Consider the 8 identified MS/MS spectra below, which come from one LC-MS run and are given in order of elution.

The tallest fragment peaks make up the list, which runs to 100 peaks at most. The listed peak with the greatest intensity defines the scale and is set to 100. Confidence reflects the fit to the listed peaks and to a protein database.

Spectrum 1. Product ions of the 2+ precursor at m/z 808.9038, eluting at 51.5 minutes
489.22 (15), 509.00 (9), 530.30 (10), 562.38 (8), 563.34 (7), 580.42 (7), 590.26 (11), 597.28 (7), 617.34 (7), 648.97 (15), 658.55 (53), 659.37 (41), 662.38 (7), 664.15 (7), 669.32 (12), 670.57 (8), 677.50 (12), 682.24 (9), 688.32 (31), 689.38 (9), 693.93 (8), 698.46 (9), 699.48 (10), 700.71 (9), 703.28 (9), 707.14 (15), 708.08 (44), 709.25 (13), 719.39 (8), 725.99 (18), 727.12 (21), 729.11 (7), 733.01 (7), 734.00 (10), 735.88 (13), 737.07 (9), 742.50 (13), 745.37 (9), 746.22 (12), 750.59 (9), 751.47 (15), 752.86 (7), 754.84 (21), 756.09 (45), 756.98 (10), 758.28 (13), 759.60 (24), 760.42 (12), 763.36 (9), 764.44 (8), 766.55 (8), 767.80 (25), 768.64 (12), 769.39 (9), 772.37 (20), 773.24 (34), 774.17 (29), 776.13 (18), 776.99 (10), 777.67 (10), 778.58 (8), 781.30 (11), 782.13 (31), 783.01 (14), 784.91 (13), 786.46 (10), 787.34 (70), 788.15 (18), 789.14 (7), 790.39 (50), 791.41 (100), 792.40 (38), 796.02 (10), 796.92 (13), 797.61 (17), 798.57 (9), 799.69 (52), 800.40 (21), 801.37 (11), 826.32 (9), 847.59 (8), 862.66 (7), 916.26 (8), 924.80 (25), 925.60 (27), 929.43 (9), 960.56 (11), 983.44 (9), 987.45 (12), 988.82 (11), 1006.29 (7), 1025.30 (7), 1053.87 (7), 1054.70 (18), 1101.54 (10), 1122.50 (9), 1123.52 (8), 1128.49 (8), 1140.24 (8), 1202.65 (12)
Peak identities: 489.22: y4; 617.34: y5; 688.32: y6; 987.45: y8; 1101.54: y9; 708.08: y13 2+; 929.43: b9; 1128.49: b11; 983.44: b10-NH3; 799.69: parent-H2O 2+; 689.38: y6 13C
Top hit: TTGAGQNWLAQDLNK
Match probability: 0.90
Also possible: none
Mods: none | Chemical formula: C69H109N21O24 | Precursor error: -1.5 ppm | Explained intensity: 13%

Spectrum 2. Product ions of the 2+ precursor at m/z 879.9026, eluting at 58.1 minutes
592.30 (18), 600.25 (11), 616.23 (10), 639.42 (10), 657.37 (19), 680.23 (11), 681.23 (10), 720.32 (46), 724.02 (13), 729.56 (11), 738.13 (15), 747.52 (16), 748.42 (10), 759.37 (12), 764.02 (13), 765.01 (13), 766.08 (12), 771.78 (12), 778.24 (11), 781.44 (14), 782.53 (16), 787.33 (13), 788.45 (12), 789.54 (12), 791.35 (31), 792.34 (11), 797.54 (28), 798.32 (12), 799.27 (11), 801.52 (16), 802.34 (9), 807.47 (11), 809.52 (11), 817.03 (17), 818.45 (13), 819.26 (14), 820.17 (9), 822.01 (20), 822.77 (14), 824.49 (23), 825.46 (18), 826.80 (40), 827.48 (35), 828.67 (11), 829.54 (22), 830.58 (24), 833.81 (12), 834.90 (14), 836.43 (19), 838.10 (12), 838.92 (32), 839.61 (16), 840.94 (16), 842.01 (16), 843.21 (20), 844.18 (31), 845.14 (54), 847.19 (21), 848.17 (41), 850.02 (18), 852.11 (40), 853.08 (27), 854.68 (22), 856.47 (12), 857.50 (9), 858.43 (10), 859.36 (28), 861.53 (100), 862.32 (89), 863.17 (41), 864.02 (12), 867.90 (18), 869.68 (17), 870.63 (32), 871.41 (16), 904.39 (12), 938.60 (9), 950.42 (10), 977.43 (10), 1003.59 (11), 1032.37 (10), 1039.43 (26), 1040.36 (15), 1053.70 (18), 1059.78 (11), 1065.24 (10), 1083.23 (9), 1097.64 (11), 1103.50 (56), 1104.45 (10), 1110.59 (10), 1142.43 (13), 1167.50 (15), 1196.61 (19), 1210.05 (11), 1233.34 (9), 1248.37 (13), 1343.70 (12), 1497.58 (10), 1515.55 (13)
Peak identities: 592.30: y5; 720.32: y7; 791.35: y8; 904.39: y9; 1196.61: y11; 1343.70: y12; 844.18: y16 2+; 1039.43: b10; 1167.50: b12; 1515.55: b15; 950.42: b9-H2O; 1497.58: b15-H2O; 870.63: parent-H2O 2+; 792.34: y8 13C; 1040.36: b10 13C
Top hit: ADAASFYELAGAC(+57.02)STPK
Match probability: 0.90
Also possible: none
Mods: carbamidomethylation on C13 | Chemical formula: C76H115N19O27S | Precursor error: -1.4 ppm | Explained intensity: 16%

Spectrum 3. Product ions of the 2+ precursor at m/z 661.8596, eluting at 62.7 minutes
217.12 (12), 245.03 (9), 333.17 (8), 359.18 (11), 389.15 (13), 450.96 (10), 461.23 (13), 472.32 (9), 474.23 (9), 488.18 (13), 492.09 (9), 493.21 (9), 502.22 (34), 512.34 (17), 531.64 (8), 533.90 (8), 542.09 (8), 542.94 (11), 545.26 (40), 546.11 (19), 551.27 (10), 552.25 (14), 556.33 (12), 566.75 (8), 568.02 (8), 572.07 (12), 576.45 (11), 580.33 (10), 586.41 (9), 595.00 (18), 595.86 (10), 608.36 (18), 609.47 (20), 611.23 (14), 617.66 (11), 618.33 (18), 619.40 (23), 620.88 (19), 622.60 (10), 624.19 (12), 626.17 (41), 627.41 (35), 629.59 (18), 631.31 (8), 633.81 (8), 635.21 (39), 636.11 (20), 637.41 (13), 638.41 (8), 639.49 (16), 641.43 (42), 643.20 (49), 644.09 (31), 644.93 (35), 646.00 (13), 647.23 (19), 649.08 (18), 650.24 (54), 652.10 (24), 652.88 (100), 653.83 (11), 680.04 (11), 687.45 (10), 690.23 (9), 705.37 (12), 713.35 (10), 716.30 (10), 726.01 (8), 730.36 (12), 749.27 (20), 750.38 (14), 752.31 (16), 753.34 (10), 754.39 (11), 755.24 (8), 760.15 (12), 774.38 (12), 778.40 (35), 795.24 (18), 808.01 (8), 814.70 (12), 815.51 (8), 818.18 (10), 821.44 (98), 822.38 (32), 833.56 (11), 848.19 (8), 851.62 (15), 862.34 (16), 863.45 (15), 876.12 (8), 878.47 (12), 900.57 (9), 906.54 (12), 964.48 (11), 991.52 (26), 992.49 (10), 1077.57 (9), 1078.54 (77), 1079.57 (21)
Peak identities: 359.18: y3; 488.18: y4; 545.26: y5; 821.44: y7; 991.52: y9; 1078.54: y10; 245.03: b2; 389.15: b4; 502.22: b5; 778.40: b7; 964.48: b9; 1077.57: b10; 217.12: a2; 474.23: a5; 652.88: parent-H2O 2+; 546.11: y5 13C; 822.38: y7 13C; 992.49: y9 13C; 1079.57: y10 13C
Top hit: MISGIYLGEIAR
Match probability: 0.99
Also possible: none
Mods: none | Chemical formula: C59H99N15O17S | Precursor error: -1.3 ppm | Explained intensity: 32%

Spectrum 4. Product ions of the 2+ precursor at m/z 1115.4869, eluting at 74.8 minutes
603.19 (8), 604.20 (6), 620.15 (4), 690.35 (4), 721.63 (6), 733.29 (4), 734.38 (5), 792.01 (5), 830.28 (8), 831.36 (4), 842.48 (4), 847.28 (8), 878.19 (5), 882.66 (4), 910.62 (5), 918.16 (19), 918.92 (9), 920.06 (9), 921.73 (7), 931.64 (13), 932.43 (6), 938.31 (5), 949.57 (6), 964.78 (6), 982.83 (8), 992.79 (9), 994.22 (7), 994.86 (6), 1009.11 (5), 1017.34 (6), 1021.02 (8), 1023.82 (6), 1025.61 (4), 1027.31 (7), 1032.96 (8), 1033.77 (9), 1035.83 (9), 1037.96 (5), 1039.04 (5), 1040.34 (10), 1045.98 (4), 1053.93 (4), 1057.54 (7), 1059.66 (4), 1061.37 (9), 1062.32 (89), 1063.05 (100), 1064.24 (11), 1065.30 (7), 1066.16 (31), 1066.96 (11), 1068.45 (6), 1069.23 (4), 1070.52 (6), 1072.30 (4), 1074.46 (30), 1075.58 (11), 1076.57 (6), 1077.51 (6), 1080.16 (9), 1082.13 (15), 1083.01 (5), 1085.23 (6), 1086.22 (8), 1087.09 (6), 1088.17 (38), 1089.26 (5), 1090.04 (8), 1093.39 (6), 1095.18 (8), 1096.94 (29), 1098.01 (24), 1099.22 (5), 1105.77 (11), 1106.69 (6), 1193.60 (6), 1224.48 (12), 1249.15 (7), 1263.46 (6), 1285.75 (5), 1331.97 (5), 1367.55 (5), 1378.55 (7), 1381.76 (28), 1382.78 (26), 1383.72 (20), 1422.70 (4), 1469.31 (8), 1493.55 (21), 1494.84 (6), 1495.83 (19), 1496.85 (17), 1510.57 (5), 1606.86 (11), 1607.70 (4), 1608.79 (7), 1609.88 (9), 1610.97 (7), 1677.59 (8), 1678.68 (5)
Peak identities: 690.35: y6; 1263.46: y11; 1378.55: y12; 1493.55: y13; 1606.86: y14; 1677.59: y15; 1607.70: y14 13C; 1678.68: y15 13C
Top hit: NQYFALDDDEEEAAEMALR
Match probability: 0.90
Also possible: none
Mods: none | Chemical formula: C94H140N24O37S | Precursor error: +2.7 ppm | Explained intensity: 6%

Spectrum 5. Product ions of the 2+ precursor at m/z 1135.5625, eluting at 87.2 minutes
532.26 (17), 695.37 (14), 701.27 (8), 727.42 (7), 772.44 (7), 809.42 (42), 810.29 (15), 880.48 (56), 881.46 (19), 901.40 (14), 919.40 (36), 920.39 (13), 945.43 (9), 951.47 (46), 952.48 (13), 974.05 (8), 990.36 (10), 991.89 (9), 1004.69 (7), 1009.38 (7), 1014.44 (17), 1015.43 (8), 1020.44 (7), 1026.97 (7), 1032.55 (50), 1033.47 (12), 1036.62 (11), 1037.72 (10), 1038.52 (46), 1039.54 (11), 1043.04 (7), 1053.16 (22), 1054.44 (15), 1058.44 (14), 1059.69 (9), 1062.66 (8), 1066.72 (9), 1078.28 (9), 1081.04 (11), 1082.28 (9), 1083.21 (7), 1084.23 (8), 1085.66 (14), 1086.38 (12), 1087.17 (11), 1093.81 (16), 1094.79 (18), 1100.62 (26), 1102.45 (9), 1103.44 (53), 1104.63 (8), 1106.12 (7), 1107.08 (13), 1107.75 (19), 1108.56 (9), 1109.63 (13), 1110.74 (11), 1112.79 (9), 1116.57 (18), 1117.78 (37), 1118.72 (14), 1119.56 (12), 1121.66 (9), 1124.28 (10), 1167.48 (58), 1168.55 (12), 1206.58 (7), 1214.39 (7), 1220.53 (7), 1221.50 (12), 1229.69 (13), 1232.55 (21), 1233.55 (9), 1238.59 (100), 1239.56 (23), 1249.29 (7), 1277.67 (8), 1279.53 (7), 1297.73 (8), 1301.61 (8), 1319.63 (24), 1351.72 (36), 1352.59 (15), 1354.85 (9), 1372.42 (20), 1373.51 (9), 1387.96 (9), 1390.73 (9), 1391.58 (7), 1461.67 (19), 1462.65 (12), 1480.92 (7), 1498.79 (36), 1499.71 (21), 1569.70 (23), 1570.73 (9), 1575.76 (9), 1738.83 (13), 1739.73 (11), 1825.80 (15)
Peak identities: 532.26: y5; 695.37: y6; 809.42: y7; 880.48: y8; 951.47: y9; 1038.52: y10; 1167.48: y11; 1238.59: y12; 1351.72: y13; 1498.79: y14; 1569.70: y15; 701.27: b6; 772.44: b7; 919.40: b8; 1032.55: b9; 1103.44: b10; 1232.55: b11; 1319.63: b12; 1390.73: b13; 1461.67: b14; 1575.76: b15; 1738.83: b16; 1825.80: b17; 1020.44: y10-H2O; 1220.53: y12-H2O; 901.40: b8-H2O; 1014.44: b9-H2O; 1301.61: b12-H2O; 810.29: y7 13C; 881.46: y8 13C; 920.39: b8 13C; 952.48: y9 13C; 1015.43: b9-H2O 13C; 1033.47: b9 13C; 1039.54: y10 13C; 1104.63: b10 13C; 1168.55: y11 13C; 1233.55: b11 13C; 1239.56: y12 13C; 1352.59: y13 13C; 1391.58: b13 13C; 1462.65: b14 13C; 1499.71: y14 13C; 1570.73: y15 13C; 1739.73: b16 13C
Top hit: LTDEEIAFIAESAANYSNLAK
Match probability: 0.99
Also possible: none
Mods: none | Chemical formula: C100H156N24O36 | Precursor error: -0.4 ppm | Explained intensity: 62%

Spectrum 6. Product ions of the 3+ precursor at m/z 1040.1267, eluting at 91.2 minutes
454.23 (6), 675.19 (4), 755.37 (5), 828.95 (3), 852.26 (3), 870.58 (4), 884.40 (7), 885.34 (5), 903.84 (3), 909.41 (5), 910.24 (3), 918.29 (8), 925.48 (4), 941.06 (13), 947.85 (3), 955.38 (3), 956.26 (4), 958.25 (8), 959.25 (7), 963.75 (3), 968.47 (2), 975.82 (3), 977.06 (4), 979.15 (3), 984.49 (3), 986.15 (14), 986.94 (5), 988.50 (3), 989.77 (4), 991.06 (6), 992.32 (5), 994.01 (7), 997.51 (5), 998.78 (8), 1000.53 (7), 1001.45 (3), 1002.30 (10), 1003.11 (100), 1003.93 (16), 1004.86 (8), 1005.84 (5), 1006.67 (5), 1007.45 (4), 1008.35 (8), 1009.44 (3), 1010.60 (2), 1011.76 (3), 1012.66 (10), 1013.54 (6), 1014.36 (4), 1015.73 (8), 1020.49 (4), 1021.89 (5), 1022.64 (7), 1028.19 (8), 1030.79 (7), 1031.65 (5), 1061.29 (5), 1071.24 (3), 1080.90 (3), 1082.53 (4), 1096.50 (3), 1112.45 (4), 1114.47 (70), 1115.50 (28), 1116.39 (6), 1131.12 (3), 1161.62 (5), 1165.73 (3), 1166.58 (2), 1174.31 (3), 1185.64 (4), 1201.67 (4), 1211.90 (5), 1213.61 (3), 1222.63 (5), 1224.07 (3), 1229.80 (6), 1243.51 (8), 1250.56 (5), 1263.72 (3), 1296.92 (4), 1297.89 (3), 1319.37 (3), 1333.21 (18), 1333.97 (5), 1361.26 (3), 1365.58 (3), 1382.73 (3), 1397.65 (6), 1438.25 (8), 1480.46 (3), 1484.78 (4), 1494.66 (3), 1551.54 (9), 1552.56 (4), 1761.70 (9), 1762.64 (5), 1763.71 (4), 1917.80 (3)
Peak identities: 454.23: y4; 755.37: y7; 884.40: y8; 997.51: y9; 1003.11: y17 2+; 1222.63: y21 2+; 675.19: b5; 958.25: b7; 1114.47: b9; 1333.21: b22 2+; 1115.50: b9 13C
Top hit: MIEWDPWGVPDDYEC(+57.02)EVIEDDAPIPK
Match probability: 0.90
Also possible: none
Mods: carbamidomethylation on C15 | Chemical formula: C140H200N30O47S2 | Precursor error: -1.3 ppm | Explained intensity: 37%

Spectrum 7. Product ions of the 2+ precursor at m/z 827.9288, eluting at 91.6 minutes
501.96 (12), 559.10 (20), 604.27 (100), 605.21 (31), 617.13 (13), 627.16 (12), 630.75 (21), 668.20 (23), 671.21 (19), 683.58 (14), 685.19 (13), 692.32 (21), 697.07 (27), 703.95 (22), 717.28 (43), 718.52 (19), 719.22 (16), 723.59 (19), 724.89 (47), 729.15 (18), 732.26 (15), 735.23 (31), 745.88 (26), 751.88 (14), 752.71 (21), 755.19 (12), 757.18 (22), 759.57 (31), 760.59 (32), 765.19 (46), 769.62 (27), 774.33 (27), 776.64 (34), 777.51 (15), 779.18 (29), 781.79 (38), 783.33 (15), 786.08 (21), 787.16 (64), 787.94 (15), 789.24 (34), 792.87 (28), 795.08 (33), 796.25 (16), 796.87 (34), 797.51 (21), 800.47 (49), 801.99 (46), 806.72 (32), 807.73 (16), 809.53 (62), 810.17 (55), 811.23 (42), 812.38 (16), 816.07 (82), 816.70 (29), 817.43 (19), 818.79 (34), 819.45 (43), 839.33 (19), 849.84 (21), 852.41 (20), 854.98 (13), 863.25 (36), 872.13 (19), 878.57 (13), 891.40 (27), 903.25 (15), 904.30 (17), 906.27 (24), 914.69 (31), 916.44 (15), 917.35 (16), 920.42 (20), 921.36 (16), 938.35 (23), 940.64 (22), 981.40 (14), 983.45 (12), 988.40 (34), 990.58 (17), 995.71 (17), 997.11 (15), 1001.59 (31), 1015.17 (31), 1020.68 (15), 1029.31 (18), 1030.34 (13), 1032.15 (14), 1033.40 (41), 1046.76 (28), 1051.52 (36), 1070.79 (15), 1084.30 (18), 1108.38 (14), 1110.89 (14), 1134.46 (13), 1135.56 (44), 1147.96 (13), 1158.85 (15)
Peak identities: 604.27: y6; 717.28: y7; 988.40: y10; 1135.56: y11; 938.35: b9; 1051.52: b10; 920.42: b9-H2O; 818.79: parent-H2O 2+; 605.21: y6 13C
Top hit: DFGSIFGTLLPGTMAK
Match probability: 0.90
Also possible: none
Mods: none | Chemical formula: C76H119N17O22S | Precursor error: -0.4 ppm | Explained intensity: 14%

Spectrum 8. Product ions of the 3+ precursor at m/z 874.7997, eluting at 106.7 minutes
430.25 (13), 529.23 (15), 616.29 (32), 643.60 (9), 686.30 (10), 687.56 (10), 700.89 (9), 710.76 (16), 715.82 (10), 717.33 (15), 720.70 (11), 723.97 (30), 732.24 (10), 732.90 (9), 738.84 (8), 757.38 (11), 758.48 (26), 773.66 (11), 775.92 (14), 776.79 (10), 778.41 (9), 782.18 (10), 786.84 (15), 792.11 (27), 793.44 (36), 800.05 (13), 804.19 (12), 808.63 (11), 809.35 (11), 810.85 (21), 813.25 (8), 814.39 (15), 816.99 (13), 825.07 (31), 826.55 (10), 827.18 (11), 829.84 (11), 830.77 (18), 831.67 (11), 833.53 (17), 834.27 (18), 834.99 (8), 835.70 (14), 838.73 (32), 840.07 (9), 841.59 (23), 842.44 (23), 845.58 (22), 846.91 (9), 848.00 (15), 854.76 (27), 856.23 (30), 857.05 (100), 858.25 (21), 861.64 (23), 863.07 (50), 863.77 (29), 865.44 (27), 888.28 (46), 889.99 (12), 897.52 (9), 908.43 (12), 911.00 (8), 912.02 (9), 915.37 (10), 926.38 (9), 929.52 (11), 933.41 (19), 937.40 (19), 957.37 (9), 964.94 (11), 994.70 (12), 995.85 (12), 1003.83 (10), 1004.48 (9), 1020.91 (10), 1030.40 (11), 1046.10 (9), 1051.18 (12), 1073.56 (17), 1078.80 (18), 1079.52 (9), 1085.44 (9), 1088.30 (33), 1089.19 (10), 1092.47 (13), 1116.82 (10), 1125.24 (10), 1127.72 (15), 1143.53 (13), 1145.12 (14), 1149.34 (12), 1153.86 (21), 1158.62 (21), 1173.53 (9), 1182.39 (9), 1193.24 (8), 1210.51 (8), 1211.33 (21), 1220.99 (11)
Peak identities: 430.25: y4; 616.29: y6; 687.56: y7; 1158.62: y11; 854.76: y16 2+; 889.99: y17 2+; 757.38: b7; 915.37: b9; 732.90: b14 2+; 861.64: b16 2+; 1153.86: b22 2+; 1088.30: b21-H2O 2+
Top hit: LQTVDSLSAYLSSVQEDVASVIIGK
Match probability: 0.90
Also possible: none
Mods: none | Chemical formula: C115H192N28O41 | Precursor error: -1.0 ppm | Explained intensity: 14%

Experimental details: Digest: trypsin. The peptide ions were fragmented by CID. Fragment tolerance: 0.5 m/z.